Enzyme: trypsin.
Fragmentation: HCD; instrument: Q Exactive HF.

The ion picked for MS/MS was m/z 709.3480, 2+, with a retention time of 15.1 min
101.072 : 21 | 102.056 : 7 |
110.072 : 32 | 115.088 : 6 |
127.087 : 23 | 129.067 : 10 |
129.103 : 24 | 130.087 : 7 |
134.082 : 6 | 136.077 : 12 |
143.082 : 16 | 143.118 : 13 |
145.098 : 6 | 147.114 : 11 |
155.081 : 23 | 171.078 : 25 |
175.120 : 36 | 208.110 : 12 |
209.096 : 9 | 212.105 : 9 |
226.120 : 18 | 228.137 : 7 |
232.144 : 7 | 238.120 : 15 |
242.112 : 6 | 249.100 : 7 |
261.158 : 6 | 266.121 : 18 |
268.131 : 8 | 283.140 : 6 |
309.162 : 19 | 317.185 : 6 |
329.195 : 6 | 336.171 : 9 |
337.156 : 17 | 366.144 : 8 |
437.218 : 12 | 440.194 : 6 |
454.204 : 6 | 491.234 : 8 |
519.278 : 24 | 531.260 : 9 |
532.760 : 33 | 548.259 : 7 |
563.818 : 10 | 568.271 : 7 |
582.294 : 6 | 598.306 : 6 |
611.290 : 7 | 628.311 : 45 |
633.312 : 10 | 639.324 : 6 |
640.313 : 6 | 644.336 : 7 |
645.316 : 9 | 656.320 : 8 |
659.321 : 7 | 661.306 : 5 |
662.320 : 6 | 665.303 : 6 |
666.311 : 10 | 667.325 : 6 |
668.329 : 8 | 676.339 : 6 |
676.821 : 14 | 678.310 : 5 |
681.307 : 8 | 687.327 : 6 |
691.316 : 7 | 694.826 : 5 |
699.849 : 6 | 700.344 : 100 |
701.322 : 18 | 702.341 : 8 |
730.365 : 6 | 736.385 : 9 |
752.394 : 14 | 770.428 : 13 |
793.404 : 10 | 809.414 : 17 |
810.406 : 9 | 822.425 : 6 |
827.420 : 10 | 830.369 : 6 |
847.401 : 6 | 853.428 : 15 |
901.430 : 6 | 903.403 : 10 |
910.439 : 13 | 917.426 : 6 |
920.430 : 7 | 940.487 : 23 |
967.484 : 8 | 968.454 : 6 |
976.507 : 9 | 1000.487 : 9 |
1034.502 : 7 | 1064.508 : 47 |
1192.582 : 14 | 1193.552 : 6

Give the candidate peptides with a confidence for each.
QPGAPGGPQPPGSDR - fairly confident, 90%

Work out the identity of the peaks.
a1	101.072
y1	175.120
b2-H2O	208.110
b2-NH3	209.096
int. PGG	212.105
b2	226.120
int. PGS	242.112
b3	283.140
b4-H2O	336.171
b4-NH3	337.156
int. PGGPQ	437.218
b6-NH3	491.234
y5	531.260
y11++	532.760
y12++	568.271
y6-NH3	611.290
y6	628.311
y14++	645.316
b8	662.320
precursor-H2O++	700.344
y8	853.428
y9	910.439
y11	1064.508
y13	1192.582

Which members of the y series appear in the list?
y1, y5, y6, y8, y9, y11, y12, y13 and y14.

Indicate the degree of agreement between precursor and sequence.
Against the calculated m/z of 709.3446, the error is +4.8 ppm.